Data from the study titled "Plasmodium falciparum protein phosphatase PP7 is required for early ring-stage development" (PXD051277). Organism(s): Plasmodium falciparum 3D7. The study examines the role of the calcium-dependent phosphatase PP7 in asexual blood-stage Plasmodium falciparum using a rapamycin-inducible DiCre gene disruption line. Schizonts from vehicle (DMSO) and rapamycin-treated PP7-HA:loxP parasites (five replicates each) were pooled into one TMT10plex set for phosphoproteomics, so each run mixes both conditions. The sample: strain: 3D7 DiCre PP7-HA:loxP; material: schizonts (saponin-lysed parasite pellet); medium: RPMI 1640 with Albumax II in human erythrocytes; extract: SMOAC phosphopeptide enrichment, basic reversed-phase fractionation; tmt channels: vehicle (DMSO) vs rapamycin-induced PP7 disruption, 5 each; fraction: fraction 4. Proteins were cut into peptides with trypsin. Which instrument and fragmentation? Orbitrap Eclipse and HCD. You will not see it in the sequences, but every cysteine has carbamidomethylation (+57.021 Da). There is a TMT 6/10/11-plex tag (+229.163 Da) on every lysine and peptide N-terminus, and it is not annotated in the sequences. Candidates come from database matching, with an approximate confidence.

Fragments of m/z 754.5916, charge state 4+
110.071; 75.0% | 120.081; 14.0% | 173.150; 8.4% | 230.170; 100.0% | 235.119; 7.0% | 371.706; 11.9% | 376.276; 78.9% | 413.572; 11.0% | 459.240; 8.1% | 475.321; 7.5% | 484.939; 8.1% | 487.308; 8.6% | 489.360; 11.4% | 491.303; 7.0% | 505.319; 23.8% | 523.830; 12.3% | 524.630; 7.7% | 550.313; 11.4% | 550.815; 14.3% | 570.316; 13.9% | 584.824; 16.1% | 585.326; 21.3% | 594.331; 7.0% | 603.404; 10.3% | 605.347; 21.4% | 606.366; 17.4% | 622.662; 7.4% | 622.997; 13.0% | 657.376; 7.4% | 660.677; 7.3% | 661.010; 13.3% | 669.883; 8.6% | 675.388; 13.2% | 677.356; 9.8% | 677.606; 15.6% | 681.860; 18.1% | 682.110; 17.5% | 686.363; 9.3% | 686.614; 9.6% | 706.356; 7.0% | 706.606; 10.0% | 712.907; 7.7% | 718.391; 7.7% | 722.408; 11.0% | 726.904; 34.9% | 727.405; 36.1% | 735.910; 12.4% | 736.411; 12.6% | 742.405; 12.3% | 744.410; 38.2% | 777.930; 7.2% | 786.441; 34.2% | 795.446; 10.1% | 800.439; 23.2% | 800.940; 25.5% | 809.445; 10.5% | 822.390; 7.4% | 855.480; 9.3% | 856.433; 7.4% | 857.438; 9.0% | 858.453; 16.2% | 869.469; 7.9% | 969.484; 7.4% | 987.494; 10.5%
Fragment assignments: y1 +K 376.276; y2 +I 489.360; y3 +N 603.404; b5 2+ 550.313; b6-H3PO4 2+ 584.824; immonium H 110.071; immonium F 120.081; whole tag 230.170; b5 2+ isotope 550.815; b6-H3PO4 2+ isotope 585.326
Interpretation: SYKFDS(ph)PPHS(ph)CDEEDNIK, very likely
Mods: phosphorylation on S6 and phosphorylation on S10
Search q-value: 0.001
Source protein: RNA-binding protein, putative (PF3D7_0716000, Q8IBU0)
Taxon: Plasmodium falciparum
Measured neutral mass: 3014.337 Da
Stretches of unproven order: S1-D5, S6-D15